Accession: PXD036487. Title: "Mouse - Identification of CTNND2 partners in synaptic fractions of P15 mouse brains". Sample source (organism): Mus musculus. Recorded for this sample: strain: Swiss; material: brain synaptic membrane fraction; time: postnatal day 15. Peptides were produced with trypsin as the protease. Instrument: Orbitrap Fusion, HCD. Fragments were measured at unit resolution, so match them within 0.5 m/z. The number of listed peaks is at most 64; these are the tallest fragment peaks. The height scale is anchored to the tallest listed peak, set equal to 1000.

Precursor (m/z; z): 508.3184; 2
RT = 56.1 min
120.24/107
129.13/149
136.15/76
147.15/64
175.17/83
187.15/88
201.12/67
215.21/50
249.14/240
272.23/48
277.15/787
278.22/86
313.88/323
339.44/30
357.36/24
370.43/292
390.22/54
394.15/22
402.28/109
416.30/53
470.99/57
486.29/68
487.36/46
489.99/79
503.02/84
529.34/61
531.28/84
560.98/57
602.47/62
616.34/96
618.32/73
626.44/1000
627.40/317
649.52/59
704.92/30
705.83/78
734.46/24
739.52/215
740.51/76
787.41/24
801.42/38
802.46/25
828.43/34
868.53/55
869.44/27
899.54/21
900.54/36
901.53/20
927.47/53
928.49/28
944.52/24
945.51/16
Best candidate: FEIPLKIR
Confidence: almost certain, 99%
Modifications: none; Elemental formula: C49H82N12O11; Calculated mass: 1014.6226 Da; Error: -0.3 ppm; Bonds covered: 6 of 7; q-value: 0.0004; Protein's organism: Mus musculus; Neutral mass: 1014.622 Da
Peak annotations: 175.17 y1; 249.14 a2; 277.15 b2; 313.88 y5++; 370.43 y6++; 390.22 b3; 416.30 y3; 529.34 y4; 626.44 y5; 627.40 y5 M+1; 739.52 y6; 740.51 y6 M+1; 868.53 y7; 869.44 y7 M+1